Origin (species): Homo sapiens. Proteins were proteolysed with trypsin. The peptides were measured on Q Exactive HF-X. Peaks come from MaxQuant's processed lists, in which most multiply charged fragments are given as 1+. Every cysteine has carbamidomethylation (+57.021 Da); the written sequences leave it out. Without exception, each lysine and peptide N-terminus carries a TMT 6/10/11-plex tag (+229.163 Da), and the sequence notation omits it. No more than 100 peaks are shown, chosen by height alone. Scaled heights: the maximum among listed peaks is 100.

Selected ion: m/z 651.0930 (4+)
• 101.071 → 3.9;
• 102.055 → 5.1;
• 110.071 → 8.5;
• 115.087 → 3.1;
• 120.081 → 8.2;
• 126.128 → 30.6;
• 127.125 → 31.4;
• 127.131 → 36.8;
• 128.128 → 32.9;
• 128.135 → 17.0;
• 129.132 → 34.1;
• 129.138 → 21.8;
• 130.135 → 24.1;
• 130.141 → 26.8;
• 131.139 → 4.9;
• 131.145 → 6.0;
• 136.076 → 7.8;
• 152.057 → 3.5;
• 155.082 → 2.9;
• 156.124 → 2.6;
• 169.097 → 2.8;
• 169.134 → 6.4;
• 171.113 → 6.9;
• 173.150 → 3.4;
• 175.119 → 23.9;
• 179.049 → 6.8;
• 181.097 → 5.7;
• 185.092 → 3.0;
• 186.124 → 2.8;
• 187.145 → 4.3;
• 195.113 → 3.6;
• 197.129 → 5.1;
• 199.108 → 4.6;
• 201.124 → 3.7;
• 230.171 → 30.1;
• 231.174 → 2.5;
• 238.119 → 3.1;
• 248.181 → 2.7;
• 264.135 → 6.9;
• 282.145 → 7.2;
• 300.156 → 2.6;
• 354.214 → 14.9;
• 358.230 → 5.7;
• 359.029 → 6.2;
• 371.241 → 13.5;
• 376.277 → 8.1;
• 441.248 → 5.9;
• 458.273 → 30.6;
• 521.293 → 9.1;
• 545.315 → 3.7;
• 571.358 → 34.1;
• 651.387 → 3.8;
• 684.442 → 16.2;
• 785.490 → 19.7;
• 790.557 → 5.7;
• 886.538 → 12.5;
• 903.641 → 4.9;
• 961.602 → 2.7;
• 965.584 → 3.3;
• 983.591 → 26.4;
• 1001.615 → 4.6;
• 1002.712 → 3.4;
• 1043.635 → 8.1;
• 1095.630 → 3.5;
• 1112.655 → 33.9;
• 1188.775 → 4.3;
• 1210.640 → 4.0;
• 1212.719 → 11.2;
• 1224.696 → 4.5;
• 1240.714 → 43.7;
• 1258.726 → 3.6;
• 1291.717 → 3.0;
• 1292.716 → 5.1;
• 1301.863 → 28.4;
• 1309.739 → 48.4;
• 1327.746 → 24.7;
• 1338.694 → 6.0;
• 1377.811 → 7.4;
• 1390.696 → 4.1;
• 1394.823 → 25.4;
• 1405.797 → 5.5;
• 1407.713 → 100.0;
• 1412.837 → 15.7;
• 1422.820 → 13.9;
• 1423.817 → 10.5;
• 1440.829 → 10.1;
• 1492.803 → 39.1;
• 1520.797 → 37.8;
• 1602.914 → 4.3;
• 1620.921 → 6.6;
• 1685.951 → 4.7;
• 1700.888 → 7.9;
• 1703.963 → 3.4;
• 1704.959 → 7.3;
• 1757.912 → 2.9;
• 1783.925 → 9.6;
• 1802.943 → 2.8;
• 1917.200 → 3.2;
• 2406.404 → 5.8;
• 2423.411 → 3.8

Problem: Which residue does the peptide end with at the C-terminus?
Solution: Arginine [R].

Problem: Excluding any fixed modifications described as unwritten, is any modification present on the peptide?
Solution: Yes; phosphorylation on S8 and phosphorylation on S10.

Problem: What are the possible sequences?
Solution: AGYPLRRS[Phospho]QS[Phospho]LPTTLLSPVR (confident)

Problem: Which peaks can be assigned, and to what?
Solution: 1407.713 b10-H3PO4, 1240.714 b9-H3PO4, 1520.797 b11-H3PO4, 127.131 tag reporter, 129.132 tag reporter, 571.358 y5, 1112.655 b8-H3PO4, 128.128 tag reporter, 127.125 tag reporter, 458.273 y4, 126.128 tag reporter, 230.171 tag ion, 130.141 tag reporter, 983.591 y9, 130.135 tag reporter, 175.119 y1, 129.138 tag reporter, 785.490 y7, 128.135 tag reporter, 684.442 y6, 354.214 y3-NH3, 371.241 y3, 886.538 y8, 521.293 b3, 1043.635 b7, 136.076 immonium Y, 282.145 int PTT-H2O, 171.113 int PT-CO, 169.134 int PV-CO, 131.145 tag reporter, 1338.694 b9, 441.248 y4-NH3, 358.230 b2, 181.097 int PT-H2O, 197.129 int PV, 131.139 tag reporter, 199.108 int PT, 1210.640 b8, 101.071 immonium Q, 201.124 int LS, 965.584 y9-H2O, 185.092 int SP, 186.124 y3^2+, 300.156 int PTT, 231.174 tag ion M+1